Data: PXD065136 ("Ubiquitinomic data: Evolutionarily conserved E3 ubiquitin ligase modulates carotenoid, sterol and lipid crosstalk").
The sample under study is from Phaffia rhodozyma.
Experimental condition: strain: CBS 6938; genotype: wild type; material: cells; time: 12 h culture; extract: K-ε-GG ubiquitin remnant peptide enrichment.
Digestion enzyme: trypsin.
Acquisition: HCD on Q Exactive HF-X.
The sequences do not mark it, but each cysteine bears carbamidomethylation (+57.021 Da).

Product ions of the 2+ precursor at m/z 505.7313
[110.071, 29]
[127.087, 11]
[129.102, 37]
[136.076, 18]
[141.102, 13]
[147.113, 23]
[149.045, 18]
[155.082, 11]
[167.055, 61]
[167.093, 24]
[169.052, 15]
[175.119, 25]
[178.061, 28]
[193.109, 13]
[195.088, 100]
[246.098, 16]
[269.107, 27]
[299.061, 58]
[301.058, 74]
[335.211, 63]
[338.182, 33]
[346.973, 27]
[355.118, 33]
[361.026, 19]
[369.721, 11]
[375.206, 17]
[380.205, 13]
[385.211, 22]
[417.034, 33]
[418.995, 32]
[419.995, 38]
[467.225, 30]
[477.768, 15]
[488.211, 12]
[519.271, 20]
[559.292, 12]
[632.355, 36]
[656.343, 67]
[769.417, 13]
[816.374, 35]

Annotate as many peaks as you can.
b2 195.088, y6 656.343, y1-H2O 129.102, y7 816.374, b3 355.118, H immonium 110.071, a2 167.093, y1 147.113, y3 375.206, y5 559.292

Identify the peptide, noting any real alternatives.
* GHCPPSPMK 99%

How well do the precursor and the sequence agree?
The deviation from the calculated m/z of 505.7310 is +0.7 ppm.

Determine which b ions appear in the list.
b2 and b3.